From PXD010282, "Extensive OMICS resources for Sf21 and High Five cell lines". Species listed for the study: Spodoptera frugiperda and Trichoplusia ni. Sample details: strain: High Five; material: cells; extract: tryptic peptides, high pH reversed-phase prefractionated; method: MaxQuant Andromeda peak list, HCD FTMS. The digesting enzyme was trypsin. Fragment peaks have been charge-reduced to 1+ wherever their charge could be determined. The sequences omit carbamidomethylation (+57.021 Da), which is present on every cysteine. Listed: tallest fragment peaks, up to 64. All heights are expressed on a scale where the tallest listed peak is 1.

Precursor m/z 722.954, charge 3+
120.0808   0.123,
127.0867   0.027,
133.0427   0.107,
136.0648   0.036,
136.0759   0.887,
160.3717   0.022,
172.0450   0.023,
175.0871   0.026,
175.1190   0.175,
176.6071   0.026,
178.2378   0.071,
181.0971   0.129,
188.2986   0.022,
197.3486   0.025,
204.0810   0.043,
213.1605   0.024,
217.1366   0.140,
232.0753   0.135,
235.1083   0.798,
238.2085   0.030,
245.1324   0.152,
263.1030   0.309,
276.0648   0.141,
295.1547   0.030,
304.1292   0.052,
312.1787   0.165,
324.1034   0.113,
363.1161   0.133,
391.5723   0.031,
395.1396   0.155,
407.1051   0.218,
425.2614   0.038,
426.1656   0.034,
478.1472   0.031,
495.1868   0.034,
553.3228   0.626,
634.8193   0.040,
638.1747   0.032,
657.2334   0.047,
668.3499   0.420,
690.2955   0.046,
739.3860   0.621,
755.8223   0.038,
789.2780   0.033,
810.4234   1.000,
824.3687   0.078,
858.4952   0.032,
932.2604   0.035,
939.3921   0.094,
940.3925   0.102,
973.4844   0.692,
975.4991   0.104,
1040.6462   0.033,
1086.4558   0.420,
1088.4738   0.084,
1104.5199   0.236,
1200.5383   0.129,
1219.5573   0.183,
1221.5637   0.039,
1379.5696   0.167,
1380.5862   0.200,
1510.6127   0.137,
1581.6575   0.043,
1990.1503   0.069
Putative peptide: DFYCAMCDMYAADGAIHR
Conf.: very strong
Modified residues: only the fixed ones; Formula: C91H131N25O29S4; Share of listed intensity explained: 76%; Backbone bonds with an ion: 15 of 17; Stretches of unproven order: D1-F2, G14-A15
Annotation: y1 (175.1190), y2 (312.1787), y3 (425.2614), y5 (553.3228), y6 (668.3499), y7 (739.3860), y8 (810.4234), y9 (973.4844), y10 (1104.5199), y11 (1219.5573), y12 (1379.5696), y12^2 (690.2955), y13 (1510.6127), y13^2 (755.8223), y14 (1581.6575), b2 (263.1030), b3 (426.1656), b5 (657.2334), y2-17 (295.1547), a2 (235.1083), int CA-28 (204.0810), int CA (232.0753), int CD (276.0648), int YC (324.1034), int CAM (363.1161), int YCA (395.1396), int MCD (407.1051), F immonium (120.0808), C(cam) immonium (133.0427), Y immonium (136.0759)